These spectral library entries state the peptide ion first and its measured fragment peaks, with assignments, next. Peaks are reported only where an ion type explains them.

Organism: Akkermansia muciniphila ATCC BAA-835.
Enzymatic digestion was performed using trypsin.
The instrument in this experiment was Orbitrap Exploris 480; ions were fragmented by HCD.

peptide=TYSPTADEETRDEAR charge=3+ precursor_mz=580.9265
136.076 81 imm. Y
157.096 47 int(SP-CO)
175.119 90 y1
185.092 37 int(SP)
237.123 696 a2
246.156 150 y2
265.118 186 b2
352.150 49 b3
374.191 48 y6^2
375.199 73 y3
463.879 147 y12^3
503.233 141 y8^2
560.747 57 y9^2
596.265 126 y10^2
646.789 219 y11^2
686.311 39 y12-H2O^2
686.804 52 y12-NH3^2
695.316 649 y12^2
729.829 63 y13-H2O^2
730.325 81 y13-NH3^2
738.831 999 y13^2
820.364 58 y14^2
Match probability: 0.99

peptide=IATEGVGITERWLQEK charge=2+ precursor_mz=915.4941
101.071 127 imm. Q
129.102 286 y1-H2O
147.113 185 y1
157.133 159 a2
185.128 318 b2
231.098 104 int(TE)
258.145 193 y2-H2O
268.164 97 b3-H2O
276.156 243 y2
286.176 148 b3
288.119 138 int(TEG)
386.204 133 y3-H2O
387.185 198 y3-NH3
397.208 123 b4-H2O
404.213 207 y3
454.226 107 b5-H2O
472.241 125 b5
517.298 105 y4
553.299 152 b6-H2O
708.386 251 y12^2
708.886 275 y12^2+i
772.910 145 y13^2
773.409 194 y13^2+i
823.430 496 y14^2
823.932 689 y14^2+i
858.948 265 y15^2
906.491 207 prec-H2O^2
906.984 554 prec-NH3^2
988.522 104 y7
1072.545 95 y8-NH3
1089.569 516 y8
1202.651 156 y9
1242.655 154 y10-NH3
1259.674 999 y10
1358.750 128 y11
1415.764 363 y12
1426.766 199 b13
1554.819 107 b14
1555.820 142 b14+i
Match probability: 0.99

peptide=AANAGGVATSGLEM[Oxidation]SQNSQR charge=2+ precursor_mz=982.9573
175.119 188 y1
186.087 110 int(AN)
257.124 420 b3
285.156 89 int(AGGV)
300.129 120 int(NAGG)
300.168 98 a4
328.160 276 b4
385.181 98 b5
390.211 180 y3
442.197 200 b6
504.252 239 y4
513.280 254 a7
523.258 88 b7-H2O
524.247 754 b7-NH3
541.275 279 b7
595.283 288 b8-NH3
612.312 157 b8
632.310 138 y5
695.340 105 b9-H2O
696.334 100 b9-NH3
713.357 118 b9
719.344 375 y6
782.383 96 b10-H2O
802.382 118 y7-CH4SO
866.382 318 y7
931.423 139 y8-CH4SO
973.951 119 prec-H2O^2
974.456 161 prec-NH3^2
995.419 405 y8
1101.530 212 y10-CH4SO
1108.509 85 y9
1165.526 599 y10
1188.559 294 y11-CH4SO
1252.562 751 y11
1289.607 313 y12-CH4SO
1353.606 701 y12
1360.641 456 y13-CH4SO
1406.632 97 y13-H2O
1424.647 999 y13
1516.745 69 y15-CH4SO
1523.723 92 y14
1580.744 158 y15
1637.753 206 y16
Match probability: 0.99